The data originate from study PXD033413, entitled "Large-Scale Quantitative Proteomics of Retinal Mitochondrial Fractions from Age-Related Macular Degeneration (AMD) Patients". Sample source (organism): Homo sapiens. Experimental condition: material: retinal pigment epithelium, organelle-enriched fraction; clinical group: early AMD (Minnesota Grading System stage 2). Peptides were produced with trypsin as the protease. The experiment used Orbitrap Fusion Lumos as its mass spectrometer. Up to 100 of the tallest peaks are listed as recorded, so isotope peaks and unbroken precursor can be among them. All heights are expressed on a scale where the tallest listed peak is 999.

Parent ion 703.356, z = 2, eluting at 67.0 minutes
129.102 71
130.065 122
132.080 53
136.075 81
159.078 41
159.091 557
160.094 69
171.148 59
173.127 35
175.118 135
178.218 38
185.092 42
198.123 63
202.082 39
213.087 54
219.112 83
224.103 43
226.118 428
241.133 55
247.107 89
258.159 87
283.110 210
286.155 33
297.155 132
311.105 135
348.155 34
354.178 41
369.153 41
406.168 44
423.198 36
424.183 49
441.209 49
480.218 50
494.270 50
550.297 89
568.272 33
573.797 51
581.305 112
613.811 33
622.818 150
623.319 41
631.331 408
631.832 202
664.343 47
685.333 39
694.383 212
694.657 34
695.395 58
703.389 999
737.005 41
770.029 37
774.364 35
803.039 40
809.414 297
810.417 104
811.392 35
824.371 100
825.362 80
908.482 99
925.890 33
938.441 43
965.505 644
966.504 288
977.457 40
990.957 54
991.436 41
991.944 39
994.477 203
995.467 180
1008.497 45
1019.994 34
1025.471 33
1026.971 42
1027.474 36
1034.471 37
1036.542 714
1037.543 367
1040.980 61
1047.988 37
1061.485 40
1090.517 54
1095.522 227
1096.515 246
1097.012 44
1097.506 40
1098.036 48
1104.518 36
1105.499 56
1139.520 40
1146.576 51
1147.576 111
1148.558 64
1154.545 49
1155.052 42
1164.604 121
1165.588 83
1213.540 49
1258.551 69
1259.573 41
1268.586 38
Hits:
1. GSPQAGVDLSFATR | confident, 99%
Modified residues: none; Share of listed intensity explained: 42%; Cleavages seen: 10 of 13; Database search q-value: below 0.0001; From protein: Beta-1-syntrophin (SNTB1, Q13884); Residues: 388-401; Taxon: Homo sapiens; Order taken from the database: G1-S2, F11-T13
Identified fragments: 175.118 [y1], 224.103 [b3-H2O], 258.159 [y2-H2O], 297.155 [int(PQA)], 354.178 [int(PQAG)], 423.198 [b5-H2O], 424.183 [b5-NH3], 441.209 [b5], 480.218 [b6-H2O], 494.270 [y4], 568.272 [int(PQAGVD)], 573.797 [y11-H2O^2+], 581.305 [y5], 622.818 [y12-NH3^2+], 623.319 [y12-NH3^2+ iso1], 631.331 [y12^2+], 631.832 [y12^2+ iso1], 694.383 [y6], 809.414 [y7], 810.417 [y7 iso1], 908.482 [y8], 965.505 [y9], 966.504 [y9 iso1], 1036.542 [y10], 1037.543 [y10 iso1], 1147.576 [y11-NH3], 1164.604 [y11]